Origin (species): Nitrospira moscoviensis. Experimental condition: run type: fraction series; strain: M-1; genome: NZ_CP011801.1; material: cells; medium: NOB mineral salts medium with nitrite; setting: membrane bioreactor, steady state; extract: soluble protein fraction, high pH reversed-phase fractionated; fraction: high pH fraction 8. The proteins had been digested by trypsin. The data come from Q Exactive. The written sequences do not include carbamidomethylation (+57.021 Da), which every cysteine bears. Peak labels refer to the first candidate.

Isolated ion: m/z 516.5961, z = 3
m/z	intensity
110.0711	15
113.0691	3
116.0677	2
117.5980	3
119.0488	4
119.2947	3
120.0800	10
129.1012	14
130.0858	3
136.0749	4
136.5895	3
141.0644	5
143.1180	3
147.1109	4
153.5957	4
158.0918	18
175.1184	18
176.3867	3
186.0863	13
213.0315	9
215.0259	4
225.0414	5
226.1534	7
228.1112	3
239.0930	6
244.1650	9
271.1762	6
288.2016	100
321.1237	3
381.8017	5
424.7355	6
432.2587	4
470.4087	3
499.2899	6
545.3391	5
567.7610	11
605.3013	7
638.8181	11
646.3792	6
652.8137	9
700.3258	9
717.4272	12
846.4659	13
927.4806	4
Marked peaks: [(129.1012, "y1-H2O+"), (130.0858, "y1-NH3+"), (136.0749, "imm(Y)"), (147.1109, "y1+"), (226.1534, "y2-H2O+"), (244.1650, "y2+"), (424.7355, "y7++"), (567.7610, "b9++"), (652.8137, "b11++"), (700.3258, "b6+")]
Leading candidate: ARELDDYRDVAPK 90%
Modifications: none
Precursor mass error: -4.8 ppm
Matched intensity: 19%
Cleavages seen: 4 of 12
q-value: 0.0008
Species: Nitrospira moscoviensis
Measured neutral mass: 1546.766 Da
Stretches of unproven order: A1-D6, Y7-D9, V10-A11
Further peaks fit a co-eluting peptide: NAEATLASVR [z=2] - y1+ 175.1184, b2+ 186.0863, y4+ 432.2587, y5+ 545.3391, y7+ 717.4272, y8+ 846.4659